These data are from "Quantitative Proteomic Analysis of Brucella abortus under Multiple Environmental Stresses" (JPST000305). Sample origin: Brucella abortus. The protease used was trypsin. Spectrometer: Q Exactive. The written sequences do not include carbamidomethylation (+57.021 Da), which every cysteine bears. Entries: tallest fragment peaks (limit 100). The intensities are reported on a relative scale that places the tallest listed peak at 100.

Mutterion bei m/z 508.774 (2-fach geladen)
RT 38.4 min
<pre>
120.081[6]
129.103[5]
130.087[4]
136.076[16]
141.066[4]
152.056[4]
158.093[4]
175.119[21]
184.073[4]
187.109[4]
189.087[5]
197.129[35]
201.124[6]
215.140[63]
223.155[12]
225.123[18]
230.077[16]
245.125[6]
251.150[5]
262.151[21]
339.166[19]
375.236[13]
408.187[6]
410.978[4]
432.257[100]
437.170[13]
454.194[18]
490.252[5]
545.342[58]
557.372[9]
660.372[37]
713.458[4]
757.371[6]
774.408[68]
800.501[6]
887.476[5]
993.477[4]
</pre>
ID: ELNDLGISR
Est. probability: 0.99
PTMs: none; Bonds covered: 7 of 8; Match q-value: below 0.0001; Source protein: YjiS-like domain-containing protein (BruAb1_0907, Q57DL2); Location: 27-35; Measured neutral mass: 1015.533 Da
Identified fragments: 158.093 y1-NH3, 175.119 y1, 201.124 IS internal, 215.140 a2, 225.123 b2-H2O, 230.077 ND internal, 245.125 y2-NH3, 262.151 y2, 339.166 b3-H2O, 375.236 y3, 432.257 y4, 454.194 b4-H2O, 545.342 y5, 660.372 y6, 774.408 y7